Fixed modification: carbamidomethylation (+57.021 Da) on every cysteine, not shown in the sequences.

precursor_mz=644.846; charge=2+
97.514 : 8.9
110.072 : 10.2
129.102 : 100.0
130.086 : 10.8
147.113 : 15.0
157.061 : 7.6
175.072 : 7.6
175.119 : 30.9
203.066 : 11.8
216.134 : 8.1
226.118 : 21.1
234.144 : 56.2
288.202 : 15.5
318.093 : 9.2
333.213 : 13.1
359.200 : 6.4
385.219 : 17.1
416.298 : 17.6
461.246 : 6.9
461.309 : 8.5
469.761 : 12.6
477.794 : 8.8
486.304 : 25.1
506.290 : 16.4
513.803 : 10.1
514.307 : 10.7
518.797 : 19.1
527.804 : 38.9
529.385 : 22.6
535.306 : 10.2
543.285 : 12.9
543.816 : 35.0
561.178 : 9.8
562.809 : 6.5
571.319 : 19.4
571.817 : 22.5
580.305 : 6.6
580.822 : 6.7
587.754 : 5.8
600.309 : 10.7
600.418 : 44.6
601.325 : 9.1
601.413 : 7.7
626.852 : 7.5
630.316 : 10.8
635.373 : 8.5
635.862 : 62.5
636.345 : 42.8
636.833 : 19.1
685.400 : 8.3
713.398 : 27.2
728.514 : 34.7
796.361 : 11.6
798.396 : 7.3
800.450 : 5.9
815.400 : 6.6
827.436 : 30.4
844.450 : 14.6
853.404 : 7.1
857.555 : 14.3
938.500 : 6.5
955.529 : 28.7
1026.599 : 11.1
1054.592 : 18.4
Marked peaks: 175.12 [y1], 288.20 [y2], 416.30 [y3], 529.39 [y4], 600.42 [y5], 728.51 [y6], 857.56 [y7], 486.30 [y8++], 543.82 [y9++], 601.33 [y10++], 203.07 [b2], 318.09 [b3], 561.18 [b5], 477.79 [y8-NH3++], 535.31 [y9-NH3++], 175.07 [a2]
Putative IDs:
1. SDDNEKALKIR (99%)
Modified residues: none
Bond coverage: 10 of 10
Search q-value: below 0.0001
Protein match: Adenylate kinase 2, mitochondrial (AK2, P54819)
Position in protein: 176-186
Precursor neutral mass: 1287.677 Da
Order not fixed by the main ion series: none
Apparently also in the isolation window: RIDTNLNKVSK (2+), giving 147.11 [y1], 234.14 [y2], 333.21 [y3], 385.22 [b3], 461.31 [y4], 600.31 [b5], 713.40 [b6], 827.44 [b7], 955.53 [b8]

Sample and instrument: Organisms in this study: Homo sapiens and Mus musculus. The peptides result from digestion with trypsin. Mass spectrometer used: Q Exactive.